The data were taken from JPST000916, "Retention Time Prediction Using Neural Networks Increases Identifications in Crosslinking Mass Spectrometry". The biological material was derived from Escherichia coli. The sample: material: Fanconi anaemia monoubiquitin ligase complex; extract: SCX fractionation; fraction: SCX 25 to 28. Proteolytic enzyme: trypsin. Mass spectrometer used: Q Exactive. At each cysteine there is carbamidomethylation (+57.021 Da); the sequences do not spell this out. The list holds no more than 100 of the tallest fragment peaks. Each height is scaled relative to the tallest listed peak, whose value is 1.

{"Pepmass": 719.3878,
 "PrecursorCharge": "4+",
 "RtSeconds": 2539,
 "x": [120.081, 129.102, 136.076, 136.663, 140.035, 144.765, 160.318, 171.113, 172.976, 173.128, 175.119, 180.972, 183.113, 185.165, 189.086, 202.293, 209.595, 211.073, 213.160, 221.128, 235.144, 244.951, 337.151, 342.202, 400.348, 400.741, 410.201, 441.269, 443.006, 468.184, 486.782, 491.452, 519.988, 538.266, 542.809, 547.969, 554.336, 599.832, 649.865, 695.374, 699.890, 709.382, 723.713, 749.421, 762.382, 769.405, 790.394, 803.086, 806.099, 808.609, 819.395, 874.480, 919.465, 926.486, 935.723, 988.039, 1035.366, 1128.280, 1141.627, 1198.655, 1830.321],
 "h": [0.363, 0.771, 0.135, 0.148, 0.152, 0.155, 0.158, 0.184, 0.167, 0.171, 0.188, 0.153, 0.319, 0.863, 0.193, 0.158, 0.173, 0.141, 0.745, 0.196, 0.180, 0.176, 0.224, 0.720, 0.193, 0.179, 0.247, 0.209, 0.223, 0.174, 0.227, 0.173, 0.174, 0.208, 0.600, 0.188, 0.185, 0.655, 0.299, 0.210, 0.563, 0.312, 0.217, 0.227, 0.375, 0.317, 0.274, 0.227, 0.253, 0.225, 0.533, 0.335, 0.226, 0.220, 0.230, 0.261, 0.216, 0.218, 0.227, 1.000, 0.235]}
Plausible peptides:
- VLEVQGM[Oxidation]KVFTEVTVGGPLSNNKGINK (prob. 90%)
PTMs: oxidation on M7; Elemental formula: C126H212N34O40S; Monoisotopic mass: 2873.5321 Da; Mass error: -3.5 ppm; Intensity explained: 43%; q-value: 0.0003; Source protein: Pyruvate kinase II (pykA, P21599); Protein positions: 138-164; Taxon: Escherichia coli; Order not fixed by the main ion series: V1-L2, G6-E12, T14-V15, P18-L19, S20-K27
Matched peaks:
120.081 → imm(F)
129.102 → y1-H2O
185.165 → a2
213.160 → b2
342.202 → b3
441.269 → b4
542.809 → y10++
599.832 → y12++
699.890 → y14++
749.421 → y15++
769.405 → y22+++
874.480 → y8
1141.627 → y11
1198.655 → y12